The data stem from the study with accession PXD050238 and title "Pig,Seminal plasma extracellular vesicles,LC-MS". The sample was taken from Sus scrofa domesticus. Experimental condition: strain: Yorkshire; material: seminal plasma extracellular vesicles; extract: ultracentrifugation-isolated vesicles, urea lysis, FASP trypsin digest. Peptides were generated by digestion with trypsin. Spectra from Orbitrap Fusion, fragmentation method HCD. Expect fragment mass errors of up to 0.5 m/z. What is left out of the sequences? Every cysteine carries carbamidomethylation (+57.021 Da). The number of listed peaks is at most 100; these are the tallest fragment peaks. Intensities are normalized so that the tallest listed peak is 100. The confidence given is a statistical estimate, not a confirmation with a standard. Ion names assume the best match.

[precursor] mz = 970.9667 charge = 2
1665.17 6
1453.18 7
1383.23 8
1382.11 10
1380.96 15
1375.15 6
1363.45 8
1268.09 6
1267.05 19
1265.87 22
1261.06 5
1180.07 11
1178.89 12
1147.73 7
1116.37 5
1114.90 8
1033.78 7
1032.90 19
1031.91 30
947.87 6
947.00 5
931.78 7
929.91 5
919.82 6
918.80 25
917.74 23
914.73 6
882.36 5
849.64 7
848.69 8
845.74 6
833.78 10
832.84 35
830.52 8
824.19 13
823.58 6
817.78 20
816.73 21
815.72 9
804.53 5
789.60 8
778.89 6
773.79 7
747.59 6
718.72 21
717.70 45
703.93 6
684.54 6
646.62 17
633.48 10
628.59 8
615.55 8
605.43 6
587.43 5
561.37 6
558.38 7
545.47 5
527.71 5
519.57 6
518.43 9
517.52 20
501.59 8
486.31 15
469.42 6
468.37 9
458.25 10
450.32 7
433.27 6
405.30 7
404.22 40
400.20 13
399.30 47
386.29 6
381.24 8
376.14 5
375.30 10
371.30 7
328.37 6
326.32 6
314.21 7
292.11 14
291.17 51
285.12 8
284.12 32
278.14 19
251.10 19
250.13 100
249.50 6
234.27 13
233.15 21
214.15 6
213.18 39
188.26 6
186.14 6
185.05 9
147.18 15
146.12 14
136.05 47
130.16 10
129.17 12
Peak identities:
* 147.18 = y1 +K
* 291.17 = y3 +GS
* 404.22 = y4 +I
* 517.52 = y5 +I
* 646.62 = y6 +E
* 717.70 = y7 +A
* 816.73 = y8 +V
* 917.74 = y9 +T
* 1031.91 = y10 +N
* 1178.89 = y11 +F
* 1265.87 = y12 +S
* 633.48 = y12^2
* 1380.96 = y13 +D
* 832.84 = y16^2 +PDA
* 278.14 = b2 +NY
* 375.30 = b3 +P
* 561.37 = b5 +DA
* 129.17 = y1-H2O
* 628.59 = y6-H2O
* 250.13 = a2
* 136.05 = imm. Y
* 405.30 = y4+i
* 518.43 = y5+i
* 718.72 = y7+i
* 1032.90 = y10+i
* 1180.07 = y11+i
* 1267.05 = y12+i
* 1382.11 = y13+i
Suggested sequence: NYPDADSFNTVAEIIGSK
Estimated confidence: firm, 99%
Formula: C85H129N21O31
Calculated monoisotopic mass: 1939.9163 Da
Mass error: +1.3 ppm
Cleavages seen: 14 of 17